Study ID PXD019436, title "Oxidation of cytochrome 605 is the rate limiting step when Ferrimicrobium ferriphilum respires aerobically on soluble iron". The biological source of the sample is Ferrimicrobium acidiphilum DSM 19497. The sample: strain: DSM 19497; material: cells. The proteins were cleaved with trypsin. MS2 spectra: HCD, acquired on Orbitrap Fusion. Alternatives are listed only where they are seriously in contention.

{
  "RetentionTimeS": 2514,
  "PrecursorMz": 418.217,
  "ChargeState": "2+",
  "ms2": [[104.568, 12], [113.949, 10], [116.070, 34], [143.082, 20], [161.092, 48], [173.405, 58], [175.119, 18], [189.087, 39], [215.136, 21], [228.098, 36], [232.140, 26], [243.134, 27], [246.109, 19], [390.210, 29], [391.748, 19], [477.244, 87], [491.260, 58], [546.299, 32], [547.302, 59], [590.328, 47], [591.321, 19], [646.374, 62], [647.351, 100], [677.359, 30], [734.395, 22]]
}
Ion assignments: {"y(1) +R": 175.119, "y(3) +SQ": 390.210, "y(4) +S": 477.244, "y(5) +I": 590.328, "y(6) +G": 647.351, "b(2) +ST": 189.087, "b(3) +G": 246.109, "b(3)-H2O": 228.098, "a(2)": 161.092}
Rank 1: STGISSQR
P(correct): 99%
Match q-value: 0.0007 | From protein: Potassium-transporting ATPase C chain (kdpC2, A0A0D8FTZ4) | Precursor neutral mass: 834.419 Da